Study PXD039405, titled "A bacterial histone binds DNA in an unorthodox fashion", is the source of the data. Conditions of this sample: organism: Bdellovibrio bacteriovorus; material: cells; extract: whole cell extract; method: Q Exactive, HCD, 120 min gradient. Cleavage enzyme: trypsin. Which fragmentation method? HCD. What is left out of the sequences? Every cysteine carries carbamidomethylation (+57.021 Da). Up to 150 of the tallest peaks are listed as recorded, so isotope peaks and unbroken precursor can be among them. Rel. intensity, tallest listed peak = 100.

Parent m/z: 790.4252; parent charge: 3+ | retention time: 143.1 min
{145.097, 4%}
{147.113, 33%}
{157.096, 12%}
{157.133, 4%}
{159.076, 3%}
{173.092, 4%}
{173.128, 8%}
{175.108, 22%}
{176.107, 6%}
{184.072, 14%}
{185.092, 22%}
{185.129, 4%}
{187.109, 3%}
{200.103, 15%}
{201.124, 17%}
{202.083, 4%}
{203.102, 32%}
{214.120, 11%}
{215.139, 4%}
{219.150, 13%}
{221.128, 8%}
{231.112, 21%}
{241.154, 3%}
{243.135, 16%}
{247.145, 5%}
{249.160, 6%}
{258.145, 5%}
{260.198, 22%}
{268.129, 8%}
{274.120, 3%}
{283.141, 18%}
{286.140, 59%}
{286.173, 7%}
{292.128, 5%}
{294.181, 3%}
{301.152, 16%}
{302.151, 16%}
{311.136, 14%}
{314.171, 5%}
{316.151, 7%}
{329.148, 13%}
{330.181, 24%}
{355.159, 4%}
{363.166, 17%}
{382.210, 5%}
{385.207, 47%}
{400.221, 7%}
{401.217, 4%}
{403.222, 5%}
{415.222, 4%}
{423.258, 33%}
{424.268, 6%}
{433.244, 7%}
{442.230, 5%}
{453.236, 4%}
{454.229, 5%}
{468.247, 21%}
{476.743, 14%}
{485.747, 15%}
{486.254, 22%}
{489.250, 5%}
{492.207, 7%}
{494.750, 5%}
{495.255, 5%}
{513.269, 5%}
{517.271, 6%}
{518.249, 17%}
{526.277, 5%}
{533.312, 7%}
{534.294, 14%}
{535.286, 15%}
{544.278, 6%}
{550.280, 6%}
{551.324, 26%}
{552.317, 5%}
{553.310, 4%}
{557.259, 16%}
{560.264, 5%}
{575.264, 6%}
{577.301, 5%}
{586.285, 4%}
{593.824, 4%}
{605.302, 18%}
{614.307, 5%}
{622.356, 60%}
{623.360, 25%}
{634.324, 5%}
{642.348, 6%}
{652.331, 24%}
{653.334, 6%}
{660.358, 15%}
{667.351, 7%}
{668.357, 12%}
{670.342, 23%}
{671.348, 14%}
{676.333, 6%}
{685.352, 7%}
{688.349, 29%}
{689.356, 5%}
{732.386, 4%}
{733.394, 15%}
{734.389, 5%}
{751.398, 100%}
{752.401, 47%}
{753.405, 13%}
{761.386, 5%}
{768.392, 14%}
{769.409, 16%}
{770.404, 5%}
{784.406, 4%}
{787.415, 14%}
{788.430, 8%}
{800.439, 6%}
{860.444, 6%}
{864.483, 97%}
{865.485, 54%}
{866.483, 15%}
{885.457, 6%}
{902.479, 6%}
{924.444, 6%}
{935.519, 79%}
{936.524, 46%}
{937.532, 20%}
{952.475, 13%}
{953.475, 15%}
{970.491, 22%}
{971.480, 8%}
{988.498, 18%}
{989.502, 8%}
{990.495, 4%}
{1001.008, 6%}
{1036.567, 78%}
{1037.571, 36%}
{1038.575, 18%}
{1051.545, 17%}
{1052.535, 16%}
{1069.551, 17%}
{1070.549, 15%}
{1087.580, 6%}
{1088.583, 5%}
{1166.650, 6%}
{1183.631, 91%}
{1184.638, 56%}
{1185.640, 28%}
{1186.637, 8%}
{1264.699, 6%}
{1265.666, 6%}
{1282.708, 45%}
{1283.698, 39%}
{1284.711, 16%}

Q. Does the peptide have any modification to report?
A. No reportable modification.

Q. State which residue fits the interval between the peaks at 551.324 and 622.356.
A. The peaks are 71.032 apart, matching alanine (A) with residue mass 71.037.

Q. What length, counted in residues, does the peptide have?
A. Its length is 22 residues.

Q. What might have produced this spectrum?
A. TTTVDGIVNSVVFTALEAQYIK
Chance of being right: 0.99
Next best: -

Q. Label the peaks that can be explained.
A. 751.40 -> y6 | 864.48 -> y7 | 1183.63 -> y10 | 935.52 -> y8 | 1036.57 -> y9 | 622.36 -> y5 | 286.14 -> b3-H2O | 1184.64 -> y10 M+1 | 865.49 -> y7 M+1 | 752.40 -> y6 M+1 | 385.21 -> b4-H2O | 936.52 -> y8 M+1 | 1282.71 -> y11 | 1037.57 -> y9 M+1 | 147.11 -> y1 | 423.26 -> y3 | 203.10 -> b2 | 688.35 -> b7 | 1185.64 -> y10 M+2 | 551.32 -> y4 | 623.36 -> y5 M+1 | 670.34 -> b7-H2O | 175.11 -> a2 | 185.09 -> b2-H2O | 260.20 -> y2 | 970.49 -> b10-H2O | 937.53 -> y8 M+2 | 988.50 -> b10 | 283.14 -> int. VNS-H2O | 1038.58 -> y9 M+2 | 1069.55 -> b11-H2O | 201.12 -> int. TV | 363.17 -> int. AQY | 518.25 -> b5 | 557.26 -> b6-H2O | 243.14 -> int. LE | 301.15 -> int. VNS | 769.41 -> b8-H2O | 733.39 -> y6-H2O | 1070.55 -> b11-H2O M+1 | 660.36 -> a7 | 866.48 -> y7 M+2 | 200.10 -> int. AQ | 787.42 -> b8 | 534.29 -> y4-NH3 | 184.07 -> int. NS-H2O | 311.14 -> int. EAQ-H2O | 671.35 -> b7-H2O M+1 | 753.41 -> y6 M+2 | 219.15 -> int. VF-CO | 329.15 -> int. EAQ | 214.12 -> int. VN | 1186.64 -> y10 M+3 | 989.50 -> b10 M+1 | 971.48 -> b10-NH3 | 173.13 -> int. TV-CO | 533.31 -> y4-H2O | 492.21 -> int. EAQY | 433.24 -> int. SVVF | 400.22 -> int. VNSV | 316.15 -> int. TVD | 575.26 -> b6 | 1264.70 -> y11-H2O | 1265.67 -> y11-NH3 | 1087.58 -> b11 | 247.15 -> int. VF | 292.13 -> int. QY | 403.22 -> b4 | 1088.58 -> b11 M+1 | 314.17 -> int. ALE | 689.36 -> b7 M+1 | 442.23 -> int. LEAQ | 415.22 -> int. TALE | 784.41 -> p-H2O(3+) | 173.09 -> int. TA | 185.13 -> int. AL | 215.14 -> int. LE-CO | 202.08 -> int. NS | 145.10 -> int. TA-CO | 157.13 -> int. AL-CO | 187.11 -> int. SV

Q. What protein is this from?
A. Malate dehydrogenase (mdh, Q6MM15, Bdellovibrio bacteriovorus), residues 627 to 648.

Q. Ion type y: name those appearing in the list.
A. y1, y2, y3, y4, y5, y6, y7, y8, y9, y10 and y11.

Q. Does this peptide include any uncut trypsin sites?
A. None.